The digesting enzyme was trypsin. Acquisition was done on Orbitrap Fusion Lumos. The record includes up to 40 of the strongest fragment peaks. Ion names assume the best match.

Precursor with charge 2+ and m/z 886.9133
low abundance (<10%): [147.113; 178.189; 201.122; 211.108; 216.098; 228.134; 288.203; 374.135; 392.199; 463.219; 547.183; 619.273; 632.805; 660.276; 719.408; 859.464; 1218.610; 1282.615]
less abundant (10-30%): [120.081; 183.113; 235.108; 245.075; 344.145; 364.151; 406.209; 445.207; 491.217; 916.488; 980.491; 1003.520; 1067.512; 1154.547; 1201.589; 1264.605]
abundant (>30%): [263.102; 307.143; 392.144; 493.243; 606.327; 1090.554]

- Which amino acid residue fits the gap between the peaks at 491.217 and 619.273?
  Taking the difference yields 128.056, in agreement with glutamine (Q), residue mass 128.059.

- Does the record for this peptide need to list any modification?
  Yes, the peptide carries oxidation on M10 and carbamidomethylation on C15.

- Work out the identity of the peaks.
  147.113 y1; 307.143 y2; 406.209 y3; 493.243 y4; 606.327 y5; 719.408 y6; 980.491 y9; 1067.512 y10; 1154.547 y11; 1282.615 y12; 263.102 b2; 392.144 b3; 491.217 b4; 619.273 b5; 859.464 y8-CH4SO; 916.488 y9-CH4SO; 1003.520 y10-CH4SO; 1090.554 y11-CH4SO; 1218.610 y12-CH4SO; 1264.605 y12-H2O; 632.805 y12-H2O++; 374.135 b3-H2O; 235.108 a2; 364.151 a3; 463.219 a4; 183.113 internal-LS-H2O; 201.122 internal-LS; 216.098 internal-QS; 228.134 internal-VQ; 245.075 internal-DE; 344.145 internal-DEV; 120.081 immonium F

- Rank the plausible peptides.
  FDEVQSSGGM(ox)ILSVC(cam)K, probability 99%

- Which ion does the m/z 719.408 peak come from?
  For m/z 719.408, the assignment is y6: the last 6 residues (ILSVCK), charge 1+.